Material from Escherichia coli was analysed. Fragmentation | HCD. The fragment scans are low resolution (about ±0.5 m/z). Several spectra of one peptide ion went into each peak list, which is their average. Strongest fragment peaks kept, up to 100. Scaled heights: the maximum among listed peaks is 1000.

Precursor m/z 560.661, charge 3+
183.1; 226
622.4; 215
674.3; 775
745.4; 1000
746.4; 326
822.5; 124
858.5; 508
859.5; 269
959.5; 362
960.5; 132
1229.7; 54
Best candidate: VAAPILGVTLALEEQR 90%
Modified residues: none
Chemical formula: C75H130N20O23
Calculated monoisotopic mass: 1678.9618 Da
Intensity explained: 93%
Bonds covered: 5 of 15
Protein's organism: Escherichia coli
Assignments: 622.4 = b7; 674.3 = y5; 745.4 = y6; 746.4 = y6 iso1; 822.5 = b9; 858.5 = y7; 859.5 = y7 iso1; 959.5 = y8; 960.5 = y8 iso1